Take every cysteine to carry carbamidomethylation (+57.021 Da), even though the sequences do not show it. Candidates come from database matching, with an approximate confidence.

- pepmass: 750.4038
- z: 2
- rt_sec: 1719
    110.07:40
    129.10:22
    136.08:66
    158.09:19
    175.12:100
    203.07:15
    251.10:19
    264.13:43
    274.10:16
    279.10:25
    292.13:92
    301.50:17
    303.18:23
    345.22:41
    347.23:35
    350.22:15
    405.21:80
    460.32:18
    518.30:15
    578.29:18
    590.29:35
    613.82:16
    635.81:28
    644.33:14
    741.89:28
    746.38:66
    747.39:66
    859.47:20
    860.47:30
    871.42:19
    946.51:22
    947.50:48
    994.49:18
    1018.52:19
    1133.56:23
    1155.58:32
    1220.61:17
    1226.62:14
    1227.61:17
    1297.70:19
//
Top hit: LVHREDYIEAVR (confidence 80%) / LVHREDYLEAVR (confidence 15%)
Precursor neutral mass: 1498.793 Da
Ion assignments for the leading candidate: y1 (175.12), y3 (345.22), y8 (994.49), y10 2+ (644.33), b3 (350.22), b9 (1155.58), b9 2+ (578.29), b10 (1226.62), b10 2+ (613.82), y1-NH3 (158.09), y9-NH3 (1133.56), y10-NH3 2+ (635.81), precursor-NH3 2+ (741.89), immonium H (110.07), immonium Y (136.08)

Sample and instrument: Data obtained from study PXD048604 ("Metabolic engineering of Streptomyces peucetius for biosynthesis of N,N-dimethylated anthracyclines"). Species sampled: Streptomyces peucetius subsp. caesius. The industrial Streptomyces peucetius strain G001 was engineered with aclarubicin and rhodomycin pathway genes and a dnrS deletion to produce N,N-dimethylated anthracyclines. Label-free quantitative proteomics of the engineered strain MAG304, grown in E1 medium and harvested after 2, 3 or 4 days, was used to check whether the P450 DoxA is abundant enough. The peptides come from proteins digested with trypsin. Mass spectrometer: Q Exactive HF. Fragmentation method: HCD.